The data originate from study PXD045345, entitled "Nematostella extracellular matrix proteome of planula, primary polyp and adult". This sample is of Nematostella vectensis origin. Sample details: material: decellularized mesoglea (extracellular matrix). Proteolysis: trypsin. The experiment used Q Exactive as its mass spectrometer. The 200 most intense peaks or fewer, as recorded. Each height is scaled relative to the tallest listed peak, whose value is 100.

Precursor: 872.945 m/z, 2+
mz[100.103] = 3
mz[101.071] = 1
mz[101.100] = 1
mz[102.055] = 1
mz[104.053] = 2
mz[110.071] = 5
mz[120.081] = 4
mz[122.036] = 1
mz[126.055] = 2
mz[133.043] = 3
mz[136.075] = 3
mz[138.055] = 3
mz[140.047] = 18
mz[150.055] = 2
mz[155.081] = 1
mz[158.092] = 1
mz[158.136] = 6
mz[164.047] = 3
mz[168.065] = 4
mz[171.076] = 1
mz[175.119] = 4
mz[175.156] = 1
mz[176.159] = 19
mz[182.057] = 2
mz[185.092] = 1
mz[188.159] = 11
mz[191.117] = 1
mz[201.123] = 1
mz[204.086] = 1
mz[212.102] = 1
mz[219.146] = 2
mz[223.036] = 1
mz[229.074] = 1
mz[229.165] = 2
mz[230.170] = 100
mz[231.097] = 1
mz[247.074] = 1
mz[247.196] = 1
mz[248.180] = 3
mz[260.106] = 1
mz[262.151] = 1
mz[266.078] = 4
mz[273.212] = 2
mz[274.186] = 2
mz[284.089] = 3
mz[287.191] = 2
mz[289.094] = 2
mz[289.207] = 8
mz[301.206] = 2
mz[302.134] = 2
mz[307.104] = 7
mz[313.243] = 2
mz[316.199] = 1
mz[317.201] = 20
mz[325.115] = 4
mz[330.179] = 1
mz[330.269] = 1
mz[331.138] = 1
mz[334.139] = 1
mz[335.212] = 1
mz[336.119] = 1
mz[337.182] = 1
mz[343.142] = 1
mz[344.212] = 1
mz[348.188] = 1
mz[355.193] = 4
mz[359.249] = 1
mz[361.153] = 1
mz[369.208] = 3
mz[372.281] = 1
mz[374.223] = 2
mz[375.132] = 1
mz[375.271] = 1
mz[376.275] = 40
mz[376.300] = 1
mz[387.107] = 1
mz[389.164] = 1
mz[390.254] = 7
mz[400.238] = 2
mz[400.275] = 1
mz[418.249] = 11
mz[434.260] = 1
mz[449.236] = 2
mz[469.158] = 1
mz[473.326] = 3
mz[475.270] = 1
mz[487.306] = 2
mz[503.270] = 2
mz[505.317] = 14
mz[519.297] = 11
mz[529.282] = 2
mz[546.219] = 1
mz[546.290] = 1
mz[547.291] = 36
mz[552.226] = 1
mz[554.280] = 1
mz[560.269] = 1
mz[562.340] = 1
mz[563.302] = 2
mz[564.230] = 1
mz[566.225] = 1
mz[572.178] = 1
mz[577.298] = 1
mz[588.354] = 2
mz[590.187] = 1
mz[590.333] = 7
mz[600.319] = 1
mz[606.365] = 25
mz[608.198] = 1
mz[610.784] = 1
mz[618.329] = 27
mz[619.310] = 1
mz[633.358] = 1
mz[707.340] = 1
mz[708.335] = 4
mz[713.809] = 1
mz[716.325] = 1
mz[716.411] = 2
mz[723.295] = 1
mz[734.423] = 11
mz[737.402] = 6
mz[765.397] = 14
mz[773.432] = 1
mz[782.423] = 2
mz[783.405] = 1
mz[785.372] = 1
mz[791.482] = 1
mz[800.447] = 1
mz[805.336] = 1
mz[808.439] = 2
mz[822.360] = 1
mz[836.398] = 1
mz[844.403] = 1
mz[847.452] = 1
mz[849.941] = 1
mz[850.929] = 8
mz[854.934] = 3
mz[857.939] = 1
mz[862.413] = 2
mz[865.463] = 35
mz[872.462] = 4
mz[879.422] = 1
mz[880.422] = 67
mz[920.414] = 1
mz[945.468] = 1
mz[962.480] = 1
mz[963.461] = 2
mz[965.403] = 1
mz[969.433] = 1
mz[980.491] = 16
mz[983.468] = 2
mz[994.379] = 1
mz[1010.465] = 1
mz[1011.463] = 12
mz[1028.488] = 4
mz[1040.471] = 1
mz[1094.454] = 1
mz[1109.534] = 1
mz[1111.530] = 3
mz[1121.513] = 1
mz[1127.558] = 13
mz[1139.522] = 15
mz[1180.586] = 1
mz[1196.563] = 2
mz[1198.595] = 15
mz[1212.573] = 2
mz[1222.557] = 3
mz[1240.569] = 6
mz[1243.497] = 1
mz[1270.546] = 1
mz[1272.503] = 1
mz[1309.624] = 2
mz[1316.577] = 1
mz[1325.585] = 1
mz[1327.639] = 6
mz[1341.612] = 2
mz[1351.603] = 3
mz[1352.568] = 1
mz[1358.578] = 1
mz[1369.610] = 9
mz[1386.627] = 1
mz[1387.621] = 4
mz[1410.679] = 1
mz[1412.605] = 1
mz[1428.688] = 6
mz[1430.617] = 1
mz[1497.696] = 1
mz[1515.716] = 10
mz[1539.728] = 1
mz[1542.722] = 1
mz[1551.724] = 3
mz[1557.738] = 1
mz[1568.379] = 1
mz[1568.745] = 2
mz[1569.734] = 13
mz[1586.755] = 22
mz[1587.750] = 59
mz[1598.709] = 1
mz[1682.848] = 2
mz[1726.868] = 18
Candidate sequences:
1) [TMT6plex]-STEAFDMQTEK[TMT6plex] (prob. 99%)
Modifications: a TMT 6/10/11-plex tag on the N-terminus and a TMT 6/10/11-plex tag on K11
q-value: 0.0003
Protein: Uncharacterized protein (NEMVEDRAFT_v1g231809, A7RHG1)
Species: Nematostella vectensis
Precursor neutral mass: 1743.875 Da
Order not shown by the fragments: none
Fragment matches: 230.17 cleaved tag, 880.42 b6, 376.28 y1, 547.29 b3, 865.46 y5, 618.33 b4, 606.37 y3, 317.20 b1, 980.49 y6, 1198.60 y8, 1139.52 b8, 505.32 y2, 765.40 b5, 1127.56 y7, 1011.46 b7, 734.42 y4, 519.30 a3, 418.25 b2, 1369.61 b10, 289.21 a1, 590.33 a4, 390.25 a2, 1428.69 y10, 1327.64 y9, 1240.57 b9, 737.40 a5, 120.08 imm F, 1222.56 b9-H2O, 1111.53 a8, 1351.60 b10-H2O, 716.41 y4-H2O, 487.31 y2-H2O, 862.41 b6-H2O, 529.28 b3-H2O, 963.46 y6-NH3, 1341.61 a10, 302.13 internal TEA, 400.24 b2-H2O, 588.35 y3-H2O, 1212.57 a9, 983.47 a7, 1309.62 y9-H2O, 104.05 imm M, 847.45 y5-H2O, 334.14 internal AFD, 962.48 y6-H2O, 101.07 imm Q, 260.11 internal MQ, 231.10 internal TE, 600.32 b4-H2O, 102.06 imm E, 1410.68 y10-H2O, 359.25 y1-NH3, 1121.51 b8-H2O, 247.07 internal DM, 343.14 internal MQT-H2O, 1180.59 y8-H2O, 361.15 internal MQT, 375.13 internal DMQ